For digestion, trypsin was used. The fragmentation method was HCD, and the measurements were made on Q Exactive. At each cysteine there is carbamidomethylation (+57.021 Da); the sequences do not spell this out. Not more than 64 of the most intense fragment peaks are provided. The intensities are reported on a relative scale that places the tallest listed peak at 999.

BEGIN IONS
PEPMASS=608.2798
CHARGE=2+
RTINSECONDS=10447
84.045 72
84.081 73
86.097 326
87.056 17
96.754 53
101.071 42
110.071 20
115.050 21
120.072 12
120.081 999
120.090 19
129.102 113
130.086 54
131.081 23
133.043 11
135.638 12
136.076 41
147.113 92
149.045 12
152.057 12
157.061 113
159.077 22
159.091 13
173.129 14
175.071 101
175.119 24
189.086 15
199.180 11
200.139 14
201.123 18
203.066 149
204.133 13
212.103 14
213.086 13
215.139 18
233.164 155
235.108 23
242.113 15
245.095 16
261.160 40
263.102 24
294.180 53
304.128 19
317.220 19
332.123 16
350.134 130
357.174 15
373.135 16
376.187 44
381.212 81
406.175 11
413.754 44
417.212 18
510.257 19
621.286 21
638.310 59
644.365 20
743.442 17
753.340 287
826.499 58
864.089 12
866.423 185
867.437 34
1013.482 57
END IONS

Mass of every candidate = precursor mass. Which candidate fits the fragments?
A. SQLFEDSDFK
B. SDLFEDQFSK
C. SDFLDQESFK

Answer: C, SDFLDQESFK.

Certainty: 99%
What each peak is: Imm-E-H2O = 84.045, Imm-K-NH3 = 84.081, Imm-L/I = 86.097, Imm-Q = 101.071, Imm-F = 120.081, y1-H2O+ = 129.102, y1-NH3+ = 130.086, y1+ = 147.113, a2+ = 175.071, b2+ = 203.066, internal FL-CO = 233.164, internal SF = 235.108, internal FL = 261.160, internal DF = 263.102, y2+ = 294.180, b3-H2O+ = 332.123, b3+ = 350.134, internal LDQ = 357.174, internal DQE = 373.135, internal DFL = 376.187, y3+ = 381.212, y4+ = 510.257, y5-NH3+ = 621.286, y5+ = 638.310, y6+ = 753.340, y7+ = 866.423